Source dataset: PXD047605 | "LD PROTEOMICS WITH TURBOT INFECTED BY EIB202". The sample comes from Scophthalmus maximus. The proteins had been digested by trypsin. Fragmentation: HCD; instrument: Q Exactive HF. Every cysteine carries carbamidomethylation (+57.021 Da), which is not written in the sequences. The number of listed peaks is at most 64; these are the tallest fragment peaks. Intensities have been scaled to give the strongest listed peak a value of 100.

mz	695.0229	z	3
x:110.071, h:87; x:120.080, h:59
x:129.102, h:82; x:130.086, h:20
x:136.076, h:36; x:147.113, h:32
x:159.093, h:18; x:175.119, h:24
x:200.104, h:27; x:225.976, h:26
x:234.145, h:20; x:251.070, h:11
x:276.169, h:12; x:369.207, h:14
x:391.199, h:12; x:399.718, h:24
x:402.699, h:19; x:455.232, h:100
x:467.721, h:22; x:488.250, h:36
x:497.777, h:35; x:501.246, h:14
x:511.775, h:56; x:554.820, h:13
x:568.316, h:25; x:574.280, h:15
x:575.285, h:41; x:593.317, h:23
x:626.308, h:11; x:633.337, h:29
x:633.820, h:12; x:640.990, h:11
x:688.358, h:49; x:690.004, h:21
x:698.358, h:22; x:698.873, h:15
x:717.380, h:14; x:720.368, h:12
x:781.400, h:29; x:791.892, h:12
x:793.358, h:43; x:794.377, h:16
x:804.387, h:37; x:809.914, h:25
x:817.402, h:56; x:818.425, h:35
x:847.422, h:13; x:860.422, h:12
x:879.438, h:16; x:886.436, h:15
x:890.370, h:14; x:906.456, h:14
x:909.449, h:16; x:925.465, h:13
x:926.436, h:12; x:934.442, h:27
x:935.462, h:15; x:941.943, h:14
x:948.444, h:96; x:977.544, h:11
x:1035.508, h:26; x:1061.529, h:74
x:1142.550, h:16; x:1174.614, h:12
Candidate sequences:
#1 GDFKPVHQIIMELSPSER - fairly confident, 90%
Mods: none; Elemental formula: C92H147N25O28S; Theoretical neutral mass: 2082.0568 Da; Error: -4.8 ppm; Intensity explained: 50%; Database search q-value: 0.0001; Order taken from the database: G1-K4, P5-V6, P15-E17
Peak annotations:
m/z 455.232: b8++
m/z 948.444: y8
m/z 110.071: Imm-H
m/z 1061.529: y9
m/z 120.080: Imm-F
m/z 817.402: y7
m/z 511.775: b9++
m/z 688.358: y6
m/z 575.285: y5
m/z 488.250: y4
m/z 818.425: y14++
m/z 781.400: b7
m/z 809.914: y14-NH3++
m/z 568.316: b10++
m/z 175.119: y1
m/z 698.358: b12++
m/z 909.449: b8
m/z 1174.614: y10
m/z 276.169: internal-FK
m/z 720.368: y12++
m/z 391.199: internal-DFK